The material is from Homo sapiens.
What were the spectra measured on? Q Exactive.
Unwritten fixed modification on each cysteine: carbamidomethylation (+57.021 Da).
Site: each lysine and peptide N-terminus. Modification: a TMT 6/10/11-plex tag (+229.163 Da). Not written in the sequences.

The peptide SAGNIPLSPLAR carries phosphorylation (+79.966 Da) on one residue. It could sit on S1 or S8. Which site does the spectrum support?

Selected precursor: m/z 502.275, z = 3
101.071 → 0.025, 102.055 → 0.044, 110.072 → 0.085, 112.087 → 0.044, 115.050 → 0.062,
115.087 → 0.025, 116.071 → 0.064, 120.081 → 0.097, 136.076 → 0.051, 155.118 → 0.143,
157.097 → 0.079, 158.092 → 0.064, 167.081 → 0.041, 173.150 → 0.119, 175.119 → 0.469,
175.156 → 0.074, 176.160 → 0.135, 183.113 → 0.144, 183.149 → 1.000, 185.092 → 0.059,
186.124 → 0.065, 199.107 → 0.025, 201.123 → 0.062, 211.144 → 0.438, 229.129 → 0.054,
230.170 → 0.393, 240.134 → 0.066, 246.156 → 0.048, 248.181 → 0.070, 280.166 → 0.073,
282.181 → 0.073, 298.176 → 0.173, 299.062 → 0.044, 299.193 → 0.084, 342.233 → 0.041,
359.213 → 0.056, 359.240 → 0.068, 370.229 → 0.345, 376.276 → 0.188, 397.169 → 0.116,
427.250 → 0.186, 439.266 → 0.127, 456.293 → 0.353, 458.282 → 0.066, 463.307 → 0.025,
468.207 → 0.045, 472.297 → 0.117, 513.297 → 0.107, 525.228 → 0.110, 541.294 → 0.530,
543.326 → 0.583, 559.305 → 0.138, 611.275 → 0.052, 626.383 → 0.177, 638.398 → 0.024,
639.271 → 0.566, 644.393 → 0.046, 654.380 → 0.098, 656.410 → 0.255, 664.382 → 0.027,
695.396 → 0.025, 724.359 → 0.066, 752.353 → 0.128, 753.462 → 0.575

Ion evidence (y5 at 543.326, b4 at 639.271 and y7 at 753.462) fits S1, not S8. S[Phospho]AGNIPLSPLAR, modified at S1.

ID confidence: confident
Annotation:
183.149,int. IP-28
543.326,y5
753.462,y7
639.271,b4
541.294,b4-98
175.119,y1
211.144,int. IP
230.170,cleaved tag
456.293,y4
370.229,b2-98
656.410,y6
427.250,b3-98
298.176,int. PLS
183.113,int. LS-18
752.353,b5
439.266,y4-17
397.169,b1
525.228,b3
654.380,b5-98
157.097,int. SP-28
282.181,int. PLA
280.166,int. PLS-18
359.240,y3
724.359,a5
158.092,y1-17
201.123,int. LS
185.092,int. SP
229.129,y2-17
611.275,a4
246.156,y2
468.207,b2
112.087,imm. R-17
167.081,int. SP-18
638.398,y6-18